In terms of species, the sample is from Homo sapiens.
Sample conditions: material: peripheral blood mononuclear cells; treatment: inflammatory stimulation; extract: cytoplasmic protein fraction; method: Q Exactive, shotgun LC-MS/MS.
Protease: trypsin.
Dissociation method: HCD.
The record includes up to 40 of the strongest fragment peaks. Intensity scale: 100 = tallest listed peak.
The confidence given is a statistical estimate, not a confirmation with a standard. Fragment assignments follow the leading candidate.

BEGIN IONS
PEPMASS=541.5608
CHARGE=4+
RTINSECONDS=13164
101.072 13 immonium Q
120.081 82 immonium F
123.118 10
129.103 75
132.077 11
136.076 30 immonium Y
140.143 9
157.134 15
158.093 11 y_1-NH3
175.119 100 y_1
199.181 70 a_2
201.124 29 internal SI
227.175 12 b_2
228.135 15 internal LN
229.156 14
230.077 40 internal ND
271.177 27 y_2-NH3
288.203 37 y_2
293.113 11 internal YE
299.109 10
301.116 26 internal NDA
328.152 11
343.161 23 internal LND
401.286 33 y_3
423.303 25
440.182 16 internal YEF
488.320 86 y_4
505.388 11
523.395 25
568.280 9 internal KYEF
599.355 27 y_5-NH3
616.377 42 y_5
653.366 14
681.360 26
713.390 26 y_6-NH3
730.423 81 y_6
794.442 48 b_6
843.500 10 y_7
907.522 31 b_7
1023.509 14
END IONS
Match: IIKYEFILNDALNQSIIR (high, 99%)
Molecular formula: C100H163N25O28
Monoisotopic mass: 2162.2099 Da
Precursor mass error: +1.9 ppm
Explained intensity: 78%
Species: Homo sapiens
Order taken from the database: K3-F6, L8-A11